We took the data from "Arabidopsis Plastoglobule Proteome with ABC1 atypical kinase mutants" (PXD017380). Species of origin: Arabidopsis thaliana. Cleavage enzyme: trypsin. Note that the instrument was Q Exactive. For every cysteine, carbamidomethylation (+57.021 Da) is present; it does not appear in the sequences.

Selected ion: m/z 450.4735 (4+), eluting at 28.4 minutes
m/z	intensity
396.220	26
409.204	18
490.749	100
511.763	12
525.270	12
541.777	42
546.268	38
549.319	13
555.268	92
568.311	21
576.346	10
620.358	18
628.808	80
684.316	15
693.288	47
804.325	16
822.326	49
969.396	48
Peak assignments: 409.204 -> y6++ | 490.749 -> y7++ +Y | 555.268 -> y8++ +E | 628.808 -> y9++ +F | 546.268 -> y8-H2O++ | 684.316 -> y10-H2O++ | 396.220 -> b4-H2O+ | 525.270 -> b5-H2O+
Likeliest peptide: EKGVEFEYREEDLR
Chance of being right: 0.90
Other contenders: none found
Modifications: none | Explained intensity: 58% | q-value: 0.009 | Protein match: Glutathione S-transferase U19 (GSTU19, Q9ZRW8) | Protein positions: 25-38 | Taxon: Arabidopsis thaliana | Neutral mass: 1797.865 Da